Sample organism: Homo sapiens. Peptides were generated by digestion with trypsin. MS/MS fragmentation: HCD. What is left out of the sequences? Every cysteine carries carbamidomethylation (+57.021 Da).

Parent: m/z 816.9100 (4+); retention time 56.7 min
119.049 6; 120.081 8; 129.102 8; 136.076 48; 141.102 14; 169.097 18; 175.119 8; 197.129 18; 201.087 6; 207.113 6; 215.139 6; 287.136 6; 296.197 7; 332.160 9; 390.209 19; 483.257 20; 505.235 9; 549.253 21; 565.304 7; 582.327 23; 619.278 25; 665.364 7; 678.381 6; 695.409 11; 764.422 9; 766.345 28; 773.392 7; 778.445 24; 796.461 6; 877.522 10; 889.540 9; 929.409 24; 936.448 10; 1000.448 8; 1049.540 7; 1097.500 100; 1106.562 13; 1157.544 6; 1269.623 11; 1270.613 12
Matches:
1. MKETAEAYLGQ(+0.98)PVKHAVITVPAYFNDSQR	uncertain
2. MKETAEAYLGQPVKHAVITVPAYFNDSQR picked at isotope +1	outside chance
Protein's organism: Homo sapiens; Neutral mass: 3263.611 Da
Peak labels (first sequence): 120.081 imm. F | 136.076 imm. Y | 141.102 PA-CO internal | 169.097 PA internal | 175.119 y1 | 197.129 PV internal | 201.087 AE internal | 215.139 IT internal | 332.160 PAY internal | 390.209 y3 | 505.235 y4 | 549.253 y9^2+ | 619.278 y5 | 766.345 y6 | 929.409 y7 | 1000.448 y8 | 1097.500 y9